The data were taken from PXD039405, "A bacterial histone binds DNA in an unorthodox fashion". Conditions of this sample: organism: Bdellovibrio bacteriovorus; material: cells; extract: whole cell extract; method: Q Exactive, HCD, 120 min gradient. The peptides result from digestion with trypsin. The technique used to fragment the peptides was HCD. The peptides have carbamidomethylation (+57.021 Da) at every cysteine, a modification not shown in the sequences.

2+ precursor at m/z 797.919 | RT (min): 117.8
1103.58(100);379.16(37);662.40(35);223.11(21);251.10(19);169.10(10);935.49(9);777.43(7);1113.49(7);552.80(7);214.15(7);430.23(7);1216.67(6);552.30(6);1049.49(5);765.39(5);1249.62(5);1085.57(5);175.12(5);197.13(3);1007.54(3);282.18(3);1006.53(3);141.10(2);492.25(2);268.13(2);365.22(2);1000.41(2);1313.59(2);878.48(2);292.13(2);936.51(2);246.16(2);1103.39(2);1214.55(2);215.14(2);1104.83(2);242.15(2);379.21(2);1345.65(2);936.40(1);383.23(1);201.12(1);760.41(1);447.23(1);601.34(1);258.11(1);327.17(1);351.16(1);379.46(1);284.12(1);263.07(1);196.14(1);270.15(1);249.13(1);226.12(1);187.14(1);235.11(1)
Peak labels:
  175.12 y1 +R
  246.16 y2 +A
  662.40 y6
  777.43 y7 +N[+0.9840]
  878.48 y8 +T
  935.49 y9 +G
  1006.53 y10 +A
  1103.58 y11 +P
  552.30 y11++
  1216.67 y12 +I
  251.10 b2 +SY
  379.16 b3 +Q
  492.25 b4 +I
  1085.57 y11-H2O
  223.11 a2
  351.16 a3
  141.10 PA-CO internal
  169.10 PA internal
  214.15 QI-CO internal
  226.12 PAG internal
  242.15 QI internal
  282.18 IPA internal
  292.13 YQ internal
  327.17 PAGT internal
  552.80 y11++ 13C
  1007.54 y10 13C
Interpretation: SYQIPAGTN[+0.9840]GLFVAR (strong)
Molecular formula: C72H111N19O22
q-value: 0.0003